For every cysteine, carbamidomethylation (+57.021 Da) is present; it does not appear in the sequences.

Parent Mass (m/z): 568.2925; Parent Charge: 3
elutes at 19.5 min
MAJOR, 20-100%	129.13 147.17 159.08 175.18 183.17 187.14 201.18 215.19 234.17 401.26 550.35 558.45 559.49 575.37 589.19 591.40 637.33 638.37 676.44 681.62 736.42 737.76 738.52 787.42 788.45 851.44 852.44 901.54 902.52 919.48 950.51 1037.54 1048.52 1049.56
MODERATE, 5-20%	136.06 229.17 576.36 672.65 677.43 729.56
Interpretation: EVLANKENETGETIR
Certainty: confident
Explained intensity: 34% | Backbone bonds with an ion: 8 of 14 | Neutral mass: 1701.856 Da
Ion assignments:
| m/z | ion |
|---|---|
| 175.18 | y1+ |
| 575.37 | y5+ |
| 676.44 | y6+ |
| 919.48 | y8+ |
| 1048.52 | y9+ |
| 589.19 | y10++ |
| 681.62 | y12++ |
| 737.76 | y13++ |
| 229.17 | b2+ |
| 788.45 | y7-NH3+ |
| 201.18 | a2+ |
| 787.42 | y14++ or y7-H2O+ |
| 576.36 | y5+ isotope |
| 677.43 | y6+ isotope |
| 1049.56 | y9+ isotope |

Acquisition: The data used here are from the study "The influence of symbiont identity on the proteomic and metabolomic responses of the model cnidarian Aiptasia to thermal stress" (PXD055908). Material from Exaiptasia diaphana was analysed. Sample details: material: host tissue fraction (symbionts removed). Proteolysis: trypsin. Note that the data were acquired on Orbitrap Fusion Lumos with HCD fragmentation. Fragment m/z values are accurate only to about 0.5.